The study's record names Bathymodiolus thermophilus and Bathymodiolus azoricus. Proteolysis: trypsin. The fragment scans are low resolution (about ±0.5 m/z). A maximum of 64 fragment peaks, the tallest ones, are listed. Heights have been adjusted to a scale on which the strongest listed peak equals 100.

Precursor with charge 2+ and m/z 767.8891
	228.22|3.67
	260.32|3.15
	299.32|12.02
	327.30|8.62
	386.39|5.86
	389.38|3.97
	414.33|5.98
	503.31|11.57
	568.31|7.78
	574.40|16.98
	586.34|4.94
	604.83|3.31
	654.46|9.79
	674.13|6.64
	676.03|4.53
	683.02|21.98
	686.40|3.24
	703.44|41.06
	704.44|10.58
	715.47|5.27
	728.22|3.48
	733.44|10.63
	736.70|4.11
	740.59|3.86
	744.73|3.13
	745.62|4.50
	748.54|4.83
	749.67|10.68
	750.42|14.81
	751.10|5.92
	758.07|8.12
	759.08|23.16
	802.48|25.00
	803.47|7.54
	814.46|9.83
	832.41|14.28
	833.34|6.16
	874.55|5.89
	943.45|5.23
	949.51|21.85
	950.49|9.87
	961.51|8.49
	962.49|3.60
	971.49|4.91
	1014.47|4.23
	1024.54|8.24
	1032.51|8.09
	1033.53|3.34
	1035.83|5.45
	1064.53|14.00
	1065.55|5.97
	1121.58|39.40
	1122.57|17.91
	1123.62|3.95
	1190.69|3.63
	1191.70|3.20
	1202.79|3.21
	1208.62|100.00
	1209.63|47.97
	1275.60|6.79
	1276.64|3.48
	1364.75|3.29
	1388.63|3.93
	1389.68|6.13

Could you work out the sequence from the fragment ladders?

Precursor m/z 767.8891, charge 2+, neutral mass 1533.764 Da.

We read the y series from the C-terminus, starting from water plus a proton (19.018):
y2 260.32: +241.30 = a mass that would fit K/Q + L/I
y3 389.38: +129.06 = E
y4 503.31: +113.93 = N
y5 574.40: +71.09 = A
y6 703.44: +129.04 = E
y7 802.48: +99.04 = V
y8 949.51: +147.03 = F
y9 1064.53: +115.02 = D
y10 1121.58: +57.05 = G
y11 1208.62: +87.04 = S
y? 1364.75: +156.13 = a mass that would fit R, or G + V
From the final y ion to the whole peptide (MH+): 170.02 = a mass that would fit A + V, or G + L/I

b series (read from the N-terminus; start 1.007, a proton):
b? 228.22: +227.21 = a mass that would fit A + R, or K/Q + V, or L/I + N
b? 327.30: +99.08 = V
b? 414.33: +87.03 = S
b? 586.34: +172.01 = a mass that would fit A + T, or D + G
b? 733.44: +147.10 = F
b? 832.41: +98.97 = V
b? 961.51: +129.10 = E
b? 1032.51: +71.00 = A
b? 1275.60: +243.09 = a mass that would fit D + K/Q, or E + N, or G + W, or R + S
b? 1388.63: +113.03 = L/I
Final b -> MH+ less water: 128.13 = K/Q

The complement of y 1364.75 lies 57.19 from b 228.22: G

Result: [gap 170.02]GVSGDFVEANEL(K/Q), incomplete where a mass is shown. L = Leu or Ile.

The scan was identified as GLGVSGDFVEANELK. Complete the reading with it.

The gap of 170.02 is GL, calculated 170.106.
Its calculated mass is 1533.767 Da, and the precursor gives 1533.764.

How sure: high
Ion assignments: 260.32 y2+ | 389.38 y3+ | 503.31 y4+ | 574.40 y5+ | 703.44 y6+ | 802.48 y7+ | 949.51 y8+ | 1064.53 y9+ | 1121.58 y10+ | 1208.62 y11+ | 604.83 y11++ | 654.46 y12++ | 1364.75 y13+ | 683.02 y13++ | 228.22 b3+ | 327.30 b4+ | 414.33 b5+ | 586.34 b7+ | 733.44 b8+ | 832.41 b9+ | 961.51 b10+ | 1032.51 b11+ | 1275.60 b13+ | 1388.63 b14+ | 686.40 y6-NH3+ | 1190.69 y11-H2O+ | 568.31 b7-H2O+ | 715.47 b8-H2O+ | 814.46 b9-H2O+ | 943.45 b10-H2O+ | 1014.47 b11-H2O+ | 299.32 a4+ | 386.39 a5+ | 759.08 precursor-H2O++ | 704.44 y6+ M+1 | 803.47 y7+ M+1 | 833.34 b9+ M+1 | 950.49 y8+ M+1 | 962.49 b10+ M+1 | 1033.53 b11+ M+1 | 1065.55 y9+ M+1 | 1122.57 y10+ M+1 | 1191.70 y11-H2O+ M+1 | 1209.63 y11+ M+1 | 1276.64 b13+ M+1